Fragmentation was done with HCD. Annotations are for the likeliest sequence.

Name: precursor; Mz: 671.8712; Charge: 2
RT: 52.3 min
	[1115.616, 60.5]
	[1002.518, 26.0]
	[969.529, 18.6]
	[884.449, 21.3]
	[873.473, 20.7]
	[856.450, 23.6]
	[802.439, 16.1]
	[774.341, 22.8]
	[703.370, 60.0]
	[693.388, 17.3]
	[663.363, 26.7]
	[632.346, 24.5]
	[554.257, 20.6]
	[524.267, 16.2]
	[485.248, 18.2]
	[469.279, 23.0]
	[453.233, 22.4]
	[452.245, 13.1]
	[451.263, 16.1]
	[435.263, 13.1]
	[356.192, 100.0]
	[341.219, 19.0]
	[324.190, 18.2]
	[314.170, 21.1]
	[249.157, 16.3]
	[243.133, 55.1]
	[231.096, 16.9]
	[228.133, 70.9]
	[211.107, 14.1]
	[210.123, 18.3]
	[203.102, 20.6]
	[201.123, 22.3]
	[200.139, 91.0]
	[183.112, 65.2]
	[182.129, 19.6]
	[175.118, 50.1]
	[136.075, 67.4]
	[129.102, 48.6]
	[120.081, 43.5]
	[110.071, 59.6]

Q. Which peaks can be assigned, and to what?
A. 356.192: y3+ +HSL, 469.279: y4+ +L, 632.346: y5+ +Y, 703.370: y6+ +A, 802.439: y7+ +V, 873.473: y8+ +A, 1002.518: y9+ +E, 1115.616: y10+ +L, 228.133: b2+ +QV, 341.219: b3+ +L, 201.123: y2-H2O+, 451.263: y4-H2O+, 210.123: b2-H2O+, 211.107: b2-NH3+, 324.190: b3-NH3+, 452.245: b4-H2O+, 453.233: b4-NH3+, 524.267: b5-NH3+, 693.388: b7-H2O+, 856.450: b8-H2O+, 969.529: b9-H2O+, 200.139: a2+, 663.363: p-NH3++, 243.133: int(LE), 314.170: int(LEA), 485.248: int(AYLH), 110.071: imm. H, 136.075: imm. Y

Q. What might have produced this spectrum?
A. {"QVLEAVAYLHSL": "99%"}

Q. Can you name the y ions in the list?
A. y3, y4, y5, y6, y7, y8, y9 and y10.